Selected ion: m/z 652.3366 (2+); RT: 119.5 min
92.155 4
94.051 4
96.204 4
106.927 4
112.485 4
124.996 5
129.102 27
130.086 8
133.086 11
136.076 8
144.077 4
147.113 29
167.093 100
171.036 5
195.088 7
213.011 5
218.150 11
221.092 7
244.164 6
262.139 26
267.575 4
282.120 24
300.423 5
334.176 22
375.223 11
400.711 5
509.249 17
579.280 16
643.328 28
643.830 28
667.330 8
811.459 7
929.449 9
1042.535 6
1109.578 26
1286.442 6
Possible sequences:
1) H(cam)SNIKYELDK (toss-up)
2) (cam)-HSNIKYELDK (long shot)
Same sequence; the site is what is uncertain.
Source protein: Inorganic pyrophosphatase (ppa, P56153) | Position in protein: 24-33 | Species: Helicobacter pylori
Fragment annotation, assuming the first:
- y1+, 147.113
- y2+, 262.139
- y3+, 375.223
- y5+, 667.330
- y9+, 1109.578
- b2+, 282.120
- b4+, 509.249
- b6++, 400.711
- b7+, 929.449
- b8+, 1042.535
- b9++, 579.280
- y1-H2O+, 129.102
- y1-NH3+, 130.086
- a1+, 167.093
- prec-H2O++, 643.328
- prec-NH3++, 643.830
- immonium Y, 136.076

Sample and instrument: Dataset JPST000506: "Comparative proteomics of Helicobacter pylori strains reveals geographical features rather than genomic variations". Experimental condition: organism: Helicobacter pylori. The sample was digested using trypsin.